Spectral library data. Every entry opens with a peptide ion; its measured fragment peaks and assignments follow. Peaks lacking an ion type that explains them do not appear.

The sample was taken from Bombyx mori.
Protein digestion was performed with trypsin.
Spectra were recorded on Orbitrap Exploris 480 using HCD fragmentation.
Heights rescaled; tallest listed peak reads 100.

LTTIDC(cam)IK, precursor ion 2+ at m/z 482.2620
129.10;61 = y1-H2O
130.09;33 = y1-NH3
133.04;6 = imm. C(cam)
147.11;49 = y1
187.14;100 = a2
197.13;25 = b2-H2O
215.14;41 = b2
260.20;20 = y2
298.18;13 = b3-H2O
330.17;9 = internal-TID
389.15;12 = internal-IDC(cam)
420.23;33 = y3
490.20;15 = internal-TIDC(cam)
535.26;66 = y4
648.34;38 = y5
731.38;4 = y6-H2O
749.39;80 = y6
832.42;5 = y7-H2O
850.43;43 = y7
Conf.: 0.99

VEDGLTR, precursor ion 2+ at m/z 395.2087
84.04;3 = imm. E-H2O
86.10;9 = imm. L/I
102.05;17 = imm. E
112.09;3 = imm. R-NH3
143.12;2 = internal-GL-CO
158.09;5 = y1-NH3
171.11;2 = internal-GL
175.12;20 = y1
201.12;77 = a2
229.12;23 = b2
259.14;15 = y2-NH3
276.17;14 = y2
286.14;5 = internal-DGL
372.22;3 = y3-NH3
387.19;2 = internal-DGLT
389.25;2 = y3
428.26;1 = y4-H2O
429.24;2 = y4-NH3
446.27;62 = y4
543.29;4 = y5-H2O
544.28;4 = y5-NH3
561.30;100 = y5
672.33;14 = y6-H2O
690.34;68 = y6
Conf.: 0.99

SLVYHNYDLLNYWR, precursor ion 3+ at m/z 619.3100
158.09;3 = y1-NH3
159.09;11 = imm. W
173.13;100 = a2
175.12;19 = y1
183.11;2 = b2-H2O
201.12;31 = b2
228.14;4 = internal-LN
250.12;4 = internal-NY-CO
252.11;9 = internal-HN
273.13;5 = internal-YH-CO
278.11;5 = internal-NY
300.19;3 = b3
301.13;15 = internal-YH
344.17;9 = y2-NH3
350.15;2 = internal-YW
361.20;13 = y2
400.20;11 = internal-VYH
415.17;6 = internal-YHN
464.19;2 = internal-NYW
507.24;2 = y3-NH3
514.24;4 = internal-VYHN
524.26;18 = y3
530.20;11 = internal-HNYD
572.32;2 = a5
600.31;8 = b5
621.28;8 = y4-NH3
638.30;64 = y4
686.36;1 = a6
688.82;3 = y10-NH3++
697.34;8 = y10++
714.35;6 = b6
734.36;3 = y5-NH3
751.39;28 = y5
847.46;2 = y6-NH3
849.43;2 = a7
864.48;14 = y6
877.42;4 = b7
975.43;3 = b8-NH3
979.49;8 = y7
992.45;30 = b8
1088.52;2 = b9-NH3
1105.53;7 = b9
1142.56;8 = y8
1143.57;9 = y8 iso1
1239.59;2 = y9-NH3
1256.61;17 = y9
1393.68;2 = y10
Conf.: 0.99

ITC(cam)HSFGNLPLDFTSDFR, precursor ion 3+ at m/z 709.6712
158.09;11 = y1-NH3
175.12;62 = y1
187.14;12 = a2
197.13;14 = b2-H2O
215.14;21 = b2
291.13;13 = b5-H2O++
322.19;100 = y2
524.25;14 = y4
625.29;24 = y5
682.33;24 = y12-H2O++
772.36;29 = y6
887.39;38 = y7
889.40;65 = a8
917.39;19 = b8
1000.48;17 = y8
1002.48;38 = a9
1030.47;11 = b9
1097.53;27 = y9
Conf.: 0.99